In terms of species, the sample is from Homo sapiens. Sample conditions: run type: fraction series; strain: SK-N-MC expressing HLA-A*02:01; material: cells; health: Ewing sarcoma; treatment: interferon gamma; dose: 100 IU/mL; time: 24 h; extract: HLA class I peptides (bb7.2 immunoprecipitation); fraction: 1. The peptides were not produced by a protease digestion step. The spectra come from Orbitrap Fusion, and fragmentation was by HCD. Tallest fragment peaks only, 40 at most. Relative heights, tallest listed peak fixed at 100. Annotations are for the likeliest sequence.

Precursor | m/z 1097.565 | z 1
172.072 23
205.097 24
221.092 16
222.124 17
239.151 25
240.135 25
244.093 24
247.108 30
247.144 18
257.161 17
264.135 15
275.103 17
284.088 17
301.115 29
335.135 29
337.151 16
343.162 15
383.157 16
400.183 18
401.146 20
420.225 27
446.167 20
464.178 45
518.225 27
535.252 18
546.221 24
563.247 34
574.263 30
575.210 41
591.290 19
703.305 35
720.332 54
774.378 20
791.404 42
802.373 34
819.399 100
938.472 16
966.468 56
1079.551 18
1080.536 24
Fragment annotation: 257.161 -> b2; 420.225 -> b3; 591.290 -> b5; 720.332 -> b6; 819.399 -> b7; 966.468 -> b8; 574.263 -> b5-NH3; 703.305 -> b6-NH3; 802.373 -> b7-NH3; 791.404 -> a7; 938.472 -> a8; 1079.551 -> parent-H2O; 1080.536 -> parent-NH3; 301.115 -> internal GNE; 335.135 -> internal YGN; 343.162 -> internal NEV; 400.183 -> internal GNEV; 464.178 -> internal YGNE
What it could be:
  KQYGNEVFL, very high
Mods: none
Theoretical neutral mass: 1096.5553 Da
Intensity explained: 56%
Backbone bonds with an ion: 6 of 8
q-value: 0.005
From protein: T-complex protein 1 subunit theta (CCT8, P50990)
Species: Homo sapiens